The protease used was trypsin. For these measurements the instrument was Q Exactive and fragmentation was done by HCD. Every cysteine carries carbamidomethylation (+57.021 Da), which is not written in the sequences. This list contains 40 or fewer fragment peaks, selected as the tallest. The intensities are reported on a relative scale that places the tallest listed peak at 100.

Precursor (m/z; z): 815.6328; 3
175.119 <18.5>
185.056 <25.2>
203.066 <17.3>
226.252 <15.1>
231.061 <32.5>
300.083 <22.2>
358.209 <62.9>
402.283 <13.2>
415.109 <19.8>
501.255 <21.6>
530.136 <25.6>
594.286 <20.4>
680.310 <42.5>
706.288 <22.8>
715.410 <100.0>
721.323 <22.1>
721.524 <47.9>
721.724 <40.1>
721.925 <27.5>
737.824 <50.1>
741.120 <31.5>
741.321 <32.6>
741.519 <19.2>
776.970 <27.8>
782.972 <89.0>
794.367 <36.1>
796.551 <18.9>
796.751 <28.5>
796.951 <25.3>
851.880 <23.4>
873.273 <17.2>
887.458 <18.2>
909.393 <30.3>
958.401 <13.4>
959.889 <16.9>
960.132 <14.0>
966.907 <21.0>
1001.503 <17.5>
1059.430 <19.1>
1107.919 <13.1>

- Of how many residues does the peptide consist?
  Residue count: 22.

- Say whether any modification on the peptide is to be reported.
  Affirmative: phosphorylation on S3.

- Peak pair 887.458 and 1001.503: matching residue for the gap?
  The gap comes to 114.045. The residue that fits is asparagine (N), residue mass 114.043.

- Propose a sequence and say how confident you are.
  * DDS[Phospho]DDDDLDGDADNGDPTDVKR, probability 99%

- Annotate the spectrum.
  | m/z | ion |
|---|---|
| 175.119 | y1 |
| 402.283 | y3 |
| 715.410 | y6 |
| 358.209 | y6^2 |
| 887.458 | y8 |
| 1001.503 | y9 |
| 501.255 | y9^2 |
| 594.286 | y11^2 |
| 680.310 | y13^2 |
| 737.824 | y14^2 |
| 794.367 | y15^2 |
| 851.880 | y16^2 |
| 909.393 | y17^2 |
| 966.907 | y18^2 |
| 1107.919 | y20^2 |
| 231.061 | b2 |
| 958.401 | y18-NH3^2 |
| 300.083 | b3-H3PO4 |
| 415.109 | b4-H3PO4 |
| 530.136 | b5-H3PO4 |
| 873.273 | b8-H3PO4 |
| 203.066 | a2 |
| 782.972 | prec-H3PO4^3 |

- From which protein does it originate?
  Basic leucine zipper 25 (BZIP25, Q9M1G6), residues 211 to 232; number of other genes with the same peptide: 1.

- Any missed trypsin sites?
  The chain stayed uncut after K21, which makes 1.